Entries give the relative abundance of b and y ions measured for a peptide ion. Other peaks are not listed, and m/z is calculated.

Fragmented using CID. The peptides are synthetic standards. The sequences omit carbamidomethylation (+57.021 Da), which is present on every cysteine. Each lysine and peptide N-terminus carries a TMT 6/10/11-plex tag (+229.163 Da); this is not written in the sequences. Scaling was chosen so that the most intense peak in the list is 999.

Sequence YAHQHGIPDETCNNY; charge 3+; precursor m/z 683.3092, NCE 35
-----
518.780 ... 999 b7++;
933.923 ... 562 b14++;
876.902 ... 458 b13++;
819.880 ... 291 b12++;
671.245 ... 271 y5;
624.820 ... 250 b9++;
739.865 ... 229 b11++;
462.238 ... 187 b6++;
1012.368 ... 146 y8;
601.330 ... 125 b3;
689.341 ... 83 b10++;
433.727 ... 62 b5++;
570.198 ... 62 y4;
729.388 ... 62 b4;
828.347 ... 62 y14++;
567.306 ... 42 b8++;
1036.553 ... 42 b7;
296.124 ... 21 y2;
365.198 ... 21 b4++;
393.234 ... 21 b1;
410.167 ... 21 y3;
792.828 ... 21 y13++
-----

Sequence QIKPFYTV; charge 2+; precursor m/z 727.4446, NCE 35
-----
618.381 ... 999 b6++;
668.905 ... 839 b7++;
536.850 ... 440 b5++;
828.571 ... 300 b3;
358.229 ... 180 b1;
983.576 ... 170 y6;
1096.660 ... 160 y7;
471.313 ... 140 b2;
626.318 ... 120 y5;
463.315 ... 30 b4++;
1072.692 ... 20 b5;
1235.755 ... 20 b6;
382.197 ... 10 y3;
492.292 ... 10 y6++
-----

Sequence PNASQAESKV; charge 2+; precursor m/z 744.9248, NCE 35
-----
686.385 ... 999 b9++;
727.394 ... 560 b5;
562.376 ... 463 y3;
927.473 ... 414 b7;
977.547 ... 268 y7;
512.303 ... 195 b3;
762.456 ... 195 y5;
441.266 ... 171 b2;
599.335 ... 171 b4;
798.431 ... 171 b6;
890.514 ... 97 y6;
1048.584 ... 97 y8;
475.344 ... 73 y2;
1014.505 ... 73 b8;
1162.627 ... 49 y9;
581.817 ... 24 y9++
-----

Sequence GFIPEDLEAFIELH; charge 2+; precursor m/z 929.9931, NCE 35
-----
1703.909 ... 999 b13;
1201.630 ... 757 b9;
888.466 ... 725 b6;
547.344 ... 715 b3;
1590.825 ... 673 b12;
1461.783 ... 589 b11;
1348.699 ... 558 b10;
1312.642 ... 484 y11;
1130.593 ... 442 b8;
434.260 ... 315 b2;
729.393 ... 305 y6;
971.520 ... 231 y8;
1001.551 ... 168 b7;
658.356 ... 126 y5;
773.440 ... 116 b5;
858.436 ... 116 y7;
656.825 ... 105 y11++;
511.287 ... 84 y4;
398.203 ... 74 y3;
269.161 ... 63 y2;
786.901 ... 63 y13++;
713.367 ... 53 y12++;
1086.547 ... 53 y9;
1425.726 ... 53 y12;
608.298 ... 21 y10++;
1215.589 ... 21 y10;
287.192 ... 11 b1;
543.777 ... 11 y9++;
644.397 ... 11 b4
-----

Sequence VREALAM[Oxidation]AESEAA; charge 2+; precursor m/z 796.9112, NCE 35
-----
716.869 ... 999 b11++;
685.419 ... 649 b4;
752.387 ... 629 b12++;
608.831 ... 280 b9++;
577.246 ... 160 y6;
652.348 ... 140 b10++;
869.541 ... 90 b6;
1216.656 ... 70 b9;
1016.576 ... 50 b7;
508.792 ... 40 b7++;
544.310 ... 40 b8++;
614.382 ... 40 b3;
1087.613 ... 30 b8;
485.340 ... 20 b2;
506.209 ... 20 y5;
1264.584 ... 20 y12;
1303.688 ... 20 b10;
329.239 ... 10 b1;
377.167 ... 10 y4;
435.274 ... 10 b6++;
724.282 ... 10 y7;
798.503 ... 10 b5;
1432.730 ... 10 b11
-----

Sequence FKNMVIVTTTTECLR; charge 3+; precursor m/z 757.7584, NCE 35
-----
596.370 ... 999 b6++;
539.828 ... 939 b5++;
645.904 ... 629 b7++;
981.467 ... 370 y8;
491.237 ... 360 y8++;
490.294 ... 300 b4++;
1080.535 ... 280 y9;
597.313 ... 260 y10++;
696.428 ... 230 b8++;
540.771 ... 210 y9++;
1193.620 ... 200 y10;
880.419 ... 190 y7;
646.848 ... 180 y11++;
779.372 ... 140 y6;
424.773 ... 100 b3++;
678.324 ... 90 y5;
746.952 ... 70 b9++;
448.234 ... 60 y3;
948.018 ... 60 y14++;
577.276 ... 50 y4;
912.521 ... 50 b12++;
1292.688 ... 50 y11;
1078.648 ... 40 b5;
797.476 ... 30 b10++;
848.539 ... 30 b3;
979.580 ... 30 b4;
992.536 ... 30 b13++;
1049.078 ... 30 b14++;
1191.732 ... 30 b6;
367.752 ... 20 b2++;
377.239 ... 20 b1;
1290.801 ... 20 b7;
734.497 ... 10 b2;
847.999 ... 10 b11++
-----

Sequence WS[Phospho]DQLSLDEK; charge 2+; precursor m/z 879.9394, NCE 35
-----
505.318 ... 999 y2;
1061.604 ... 699 y7;
820.461 ... 569 y5;
698.275 ... 490 b3;
1254.561 ... 480 b8;
1176.631 ... 470 y8;
376.276 ... 400 y1;
733.429 ... 310 y4;
826.333 ... 310 b4;
939.417 ... 280 b5;
620.345 ... 260 y3;
933.545 ... 210 y6;
416.250 ... 150 b1;
1383.603 ... 120 b9;
583.248 ... 100 b2;
1026.449 ... 80 b6;
1139.534 ... 60 b7;
1343.629 ... 60 y9;
467.276 ... 30 y6++;
531.306 ... 30 y7++;
588.819 ... 30 y8++;
672.318 ... 20 y9++;
410.734 ... 10 y5++
-----